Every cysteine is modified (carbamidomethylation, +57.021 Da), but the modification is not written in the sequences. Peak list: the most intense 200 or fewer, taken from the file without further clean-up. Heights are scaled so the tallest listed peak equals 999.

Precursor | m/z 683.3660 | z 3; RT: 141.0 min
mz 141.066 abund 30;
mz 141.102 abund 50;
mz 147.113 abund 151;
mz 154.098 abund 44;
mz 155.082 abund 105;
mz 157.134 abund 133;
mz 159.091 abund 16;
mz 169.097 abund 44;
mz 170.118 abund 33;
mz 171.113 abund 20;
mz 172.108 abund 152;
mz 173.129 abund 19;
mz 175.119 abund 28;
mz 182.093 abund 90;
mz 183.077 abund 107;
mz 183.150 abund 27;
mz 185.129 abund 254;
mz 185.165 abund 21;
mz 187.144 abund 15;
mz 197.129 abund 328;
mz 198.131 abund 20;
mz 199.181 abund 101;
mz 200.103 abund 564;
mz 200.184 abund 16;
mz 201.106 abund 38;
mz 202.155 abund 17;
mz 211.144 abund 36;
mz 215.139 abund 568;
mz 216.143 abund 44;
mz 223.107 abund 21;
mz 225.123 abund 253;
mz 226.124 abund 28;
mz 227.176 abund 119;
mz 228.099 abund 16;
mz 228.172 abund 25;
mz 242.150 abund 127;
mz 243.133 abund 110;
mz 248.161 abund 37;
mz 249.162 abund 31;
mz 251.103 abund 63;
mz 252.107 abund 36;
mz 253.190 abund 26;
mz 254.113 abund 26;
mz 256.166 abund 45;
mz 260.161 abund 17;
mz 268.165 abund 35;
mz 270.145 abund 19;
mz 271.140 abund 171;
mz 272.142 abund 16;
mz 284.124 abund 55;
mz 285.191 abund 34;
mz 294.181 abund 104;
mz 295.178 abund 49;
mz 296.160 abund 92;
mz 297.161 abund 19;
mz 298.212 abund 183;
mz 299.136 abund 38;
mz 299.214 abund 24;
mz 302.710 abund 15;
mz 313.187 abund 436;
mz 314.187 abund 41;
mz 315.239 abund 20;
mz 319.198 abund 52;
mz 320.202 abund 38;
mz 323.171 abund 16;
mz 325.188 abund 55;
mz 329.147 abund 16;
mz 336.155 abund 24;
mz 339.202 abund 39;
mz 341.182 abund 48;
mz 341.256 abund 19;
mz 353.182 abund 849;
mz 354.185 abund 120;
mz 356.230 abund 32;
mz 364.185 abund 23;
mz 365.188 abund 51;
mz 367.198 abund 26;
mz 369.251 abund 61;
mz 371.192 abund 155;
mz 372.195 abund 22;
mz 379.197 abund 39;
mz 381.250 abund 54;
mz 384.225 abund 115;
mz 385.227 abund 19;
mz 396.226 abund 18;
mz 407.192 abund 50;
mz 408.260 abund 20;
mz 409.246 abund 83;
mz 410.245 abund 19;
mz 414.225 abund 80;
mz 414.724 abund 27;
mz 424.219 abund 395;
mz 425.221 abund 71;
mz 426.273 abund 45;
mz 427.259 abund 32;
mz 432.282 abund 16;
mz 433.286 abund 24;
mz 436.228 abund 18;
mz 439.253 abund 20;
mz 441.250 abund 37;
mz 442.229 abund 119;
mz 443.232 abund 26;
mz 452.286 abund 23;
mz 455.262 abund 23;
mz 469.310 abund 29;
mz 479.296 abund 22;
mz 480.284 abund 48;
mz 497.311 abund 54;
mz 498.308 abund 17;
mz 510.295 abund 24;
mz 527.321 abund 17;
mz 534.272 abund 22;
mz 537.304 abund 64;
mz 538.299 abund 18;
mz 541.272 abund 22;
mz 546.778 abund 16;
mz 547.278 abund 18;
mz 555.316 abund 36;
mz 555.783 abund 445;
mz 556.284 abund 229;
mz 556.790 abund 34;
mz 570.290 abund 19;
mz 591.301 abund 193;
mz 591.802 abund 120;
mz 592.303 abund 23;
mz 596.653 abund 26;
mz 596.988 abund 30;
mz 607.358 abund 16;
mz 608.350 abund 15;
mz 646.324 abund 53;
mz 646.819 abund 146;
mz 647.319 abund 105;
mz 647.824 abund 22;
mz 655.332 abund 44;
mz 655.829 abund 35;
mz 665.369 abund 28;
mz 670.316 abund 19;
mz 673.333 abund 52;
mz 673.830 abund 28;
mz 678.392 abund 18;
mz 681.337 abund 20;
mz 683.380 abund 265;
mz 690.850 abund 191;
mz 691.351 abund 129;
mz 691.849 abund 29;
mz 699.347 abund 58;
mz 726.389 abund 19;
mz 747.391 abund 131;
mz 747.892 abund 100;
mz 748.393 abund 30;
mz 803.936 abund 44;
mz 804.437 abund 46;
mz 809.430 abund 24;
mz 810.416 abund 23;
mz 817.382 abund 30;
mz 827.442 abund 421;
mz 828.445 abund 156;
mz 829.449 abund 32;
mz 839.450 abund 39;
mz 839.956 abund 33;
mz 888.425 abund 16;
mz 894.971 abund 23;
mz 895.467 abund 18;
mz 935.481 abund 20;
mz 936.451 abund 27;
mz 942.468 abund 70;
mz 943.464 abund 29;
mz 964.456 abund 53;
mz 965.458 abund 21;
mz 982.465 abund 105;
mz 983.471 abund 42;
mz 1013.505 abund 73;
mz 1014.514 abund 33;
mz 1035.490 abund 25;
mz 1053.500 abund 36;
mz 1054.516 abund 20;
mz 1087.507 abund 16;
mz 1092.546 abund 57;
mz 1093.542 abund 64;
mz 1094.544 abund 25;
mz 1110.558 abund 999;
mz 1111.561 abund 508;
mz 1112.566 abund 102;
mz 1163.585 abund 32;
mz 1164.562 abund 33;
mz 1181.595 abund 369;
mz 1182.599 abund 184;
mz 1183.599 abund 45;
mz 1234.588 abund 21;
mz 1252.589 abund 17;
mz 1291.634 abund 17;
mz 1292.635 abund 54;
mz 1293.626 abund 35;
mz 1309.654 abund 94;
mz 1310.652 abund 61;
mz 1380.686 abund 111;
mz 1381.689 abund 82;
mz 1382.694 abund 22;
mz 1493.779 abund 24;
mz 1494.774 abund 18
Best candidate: ELQALLAQAPADTREFFK [99%]
Elemental formula: C93H146N24O28
Monoisotopic mass: 2047.0738 Da
Matched intensity: 76%
Bonds covered: 16 of 17
Organism: Caenorhabditis elegans
Observed mass: 2047.076 Da
Residues whose order the peaks leave open: E1-L2
Ion assignments:
y9	1110.558
b3-H2O	353.182
a2	215.139
internal QA	200.103
y9 isotope	1111.561
y9 2+	555.783
internal LQA	313.187
y6	827.442
b4-H2O	424.219
y10	1181.595
internal AL	185.129
b2-H2O	225.123
y9 2+ isotope	556.284
y10 2+	591.301
y12 2+	690.850
y10 isotope	1182.599
internal ALL	298.212
internal AQA	271.140
y6 isotope	828.445
b3	371.192
internal QA-CO	172.108
y1	147.113
y11-NH3 2+	646.819
internal AL-CO	157.134
y13 2+	747.391
y12 2+ isotope	691.351
internal LQ	242.150
b3-H2O isotope	354.185
y10 2+ isotope	591.802
internal LL	227.176
b4	442.229
internal LAQA	384.225
y12	1380.686
b2	243.133
y11-NH3 2+ isotope	647.319
y2	294.181
y9 2nd isotope	1112.566
internal LL-CO	199.181
y13 2+ isotope	747.892
y11	1309.654
y12 isotope	1381.689
y6 2+	414.225
y8	1013.505
b4-H2O isotope	425.221
y7	942.468
b5-H2O	537.304
y9-NH3	1093.542
y11 isotope	1310.652
internal ALLA	369.251
y9-H2O	1092.546
internal PAD	284.124
y11-NH3	1292.635
y11-H2O 2+	646.324
internal AP-CO	141.102
y14 2+ isotope	804.437
internal LQAL	426.273
y10 2nd isotope	1183.599
y14 2+	803.936
y11 2+	655.332
internal AP	169.097
a2 isotope	216.143
internal LQA isotope	314.187
y15 2+	839.450
internal QA isotope	201.106
y3	441.250
b5	555.316
y11 2+ isotope	655.829
y9 2+ 2nd isotope	556.790
y15 2+ isotope	839.956
y10-NH3	1164.562
y8 isotope	1014.514
y6 2nd isotope	829.449
y10-H2O	1163.585
y13 2+ 2nd isotope	748.393
y7 isotope	943.464
y12 2+ 2nd isotope	691.849
y6 2+ isotope	414.724
b4 isotope	443.232
y9-NH3 isotope	1094.544
internal ALL isotope	299.214
y6-H2O	809.430
y13	1493.779
y10 2+ 2nd isotope	592.303
y16-NH3 2+	894.971
y6-NH3	810.416
b3 isotope	372.195
y11-NH3 2+ 2nd isotope	647.824
y12 2nd isotope	1382.694
internal PADTR	541.272
y4	570.290
y5	726.389
internal LAQA isotope	385.227
internal PADTRE	670.316
y13 isotope	1494.774
y9-H2O 2+ isotope	547.278
y16-NH3 2+ isotope	895.467
a5	527.321
y11-H2O	1291.634
y9-H2O 2+	546.778
internal LL-CO isotope	200.184
internal AQA isotope	272.142

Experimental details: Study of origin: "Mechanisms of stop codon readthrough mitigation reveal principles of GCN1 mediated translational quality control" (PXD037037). Species listed for the study: Caenorhabditis elegans and Homo sapiens. Digestion protease: trypsin. Instrument: Q Exactive HF (fragmentation by HCD).